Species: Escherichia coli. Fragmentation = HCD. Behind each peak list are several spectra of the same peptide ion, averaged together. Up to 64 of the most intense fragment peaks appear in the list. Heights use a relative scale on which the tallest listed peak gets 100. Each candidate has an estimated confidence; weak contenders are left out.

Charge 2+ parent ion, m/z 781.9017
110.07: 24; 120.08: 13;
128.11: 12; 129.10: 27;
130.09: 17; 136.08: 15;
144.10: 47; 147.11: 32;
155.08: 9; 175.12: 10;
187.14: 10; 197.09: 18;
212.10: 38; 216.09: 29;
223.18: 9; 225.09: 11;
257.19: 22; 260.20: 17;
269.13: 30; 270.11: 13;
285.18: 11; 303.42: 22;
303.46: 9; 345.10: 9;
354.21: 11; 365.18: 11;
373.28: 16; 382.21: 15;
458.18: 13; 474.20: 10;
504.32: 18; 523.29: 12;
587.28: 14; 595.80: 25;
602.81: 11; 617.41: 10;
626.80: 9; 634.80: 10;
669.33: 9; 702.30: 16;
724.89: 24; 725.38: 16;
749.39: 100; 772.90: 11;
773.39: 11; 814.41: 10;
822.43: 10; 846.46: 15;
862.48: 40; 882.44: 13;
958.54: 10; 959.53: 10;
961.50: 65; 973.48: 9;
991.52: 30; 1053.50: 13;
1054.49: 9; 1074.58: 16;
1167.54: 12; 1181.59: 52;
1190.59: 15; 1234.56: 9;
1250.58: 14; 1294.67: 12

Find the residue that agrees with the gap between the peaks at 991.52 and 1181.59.
The step is 190.07; tryptophan (W) with oxidation to kynurenine has residue mass 190.07 and matches it.

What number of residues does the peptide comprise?
A total of 14 residues.

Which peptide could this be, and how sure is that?
NPGLW[Trp->Kynurenin]ELPFGTTAR (99%)

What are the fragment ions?
749.39: y7
1181.59: y10
862.48: y8
212.10: b2
991.52: y9
269.13: b3
724.89: y13(2+)
725.38: y13(2+) 13C
382.21: b4
587.28: internal PGLW[Trp->Kynurenin]E
120.08: imm. F
1294.67: y11
365.18: b4-NH3
772.90: prec-H2O(2+)
773.39: prec-NH3(2+)
354.21: a4
175.12: y1
814.41: b7

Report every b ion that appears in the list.
b2, b3, b4 and b7.

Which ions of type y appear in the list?
y1, y7, y8, y9, y10, y11 and y13.

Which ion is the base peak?
The ion y7 accounts for m/z 749.39: the last 7 residues (PFGTTAR), charge 1+.

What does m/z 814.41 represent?
mz=814.41; ion=b7; description=the first 7 residues (NPGLWEL), charge 1+